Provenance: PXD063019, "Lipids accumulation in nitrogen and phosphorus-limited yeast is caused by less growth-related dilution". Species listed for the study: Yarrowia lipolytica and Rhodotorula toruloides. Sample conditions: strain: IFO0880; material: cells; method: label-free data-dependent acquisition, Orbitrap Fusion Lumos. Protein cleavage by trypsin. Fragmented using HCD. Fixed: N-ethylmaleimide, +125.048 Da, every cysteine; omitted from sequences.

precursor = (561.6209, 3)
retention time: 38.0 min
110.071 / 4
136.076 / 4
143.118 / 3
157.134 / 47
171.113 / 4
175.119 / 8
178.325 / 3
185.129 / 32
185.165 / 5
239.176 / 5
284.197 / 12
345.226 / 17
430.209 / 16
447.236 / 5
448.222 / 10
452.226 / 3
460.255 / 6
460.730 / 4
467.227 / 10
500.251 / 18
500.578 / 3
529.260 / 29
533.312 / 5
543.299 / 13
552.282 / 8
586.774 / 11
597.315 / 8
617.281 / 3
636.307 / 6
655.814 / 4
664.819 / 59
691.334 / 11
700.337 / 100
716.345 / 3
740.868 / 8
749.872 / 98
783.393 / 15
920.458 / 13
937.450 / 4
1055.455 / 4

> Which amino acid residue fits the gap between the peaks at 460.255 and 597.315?
A gap of 137.060 fits histidine (H), residue mass 137.059.

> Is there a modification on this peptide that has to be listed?
No, none to report.

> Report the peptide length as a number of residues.
The peptide has 15 residues.

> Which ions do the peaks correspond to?
175.119,y(1)
345.226,y(3)
460.255,y(4)
597.315,y(5)
783.393,y(6)
920.458,y(7)
460.730,y(7)^2
529.260,y(8)^2
586.774,y(9)^2
636.307,y(10)^2
664.819,y(11)^2
700.337,y(12)^2
467.227,y(12)^3
749.872,y(13)^2
500.251,y(13)^3
185.129,b(2)
284.197,b(3)
655.814,y(11)-H2O^2
691.334,y(12)-H2O^2
740.868,y(13)-H2O^2
157.134,a(2)
143.118,VA-CO internal
171.113,VA internal
110.071,H immonium

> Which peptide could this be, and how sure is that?
ALVAGVDHHWHDGIR
Probability correct: 99%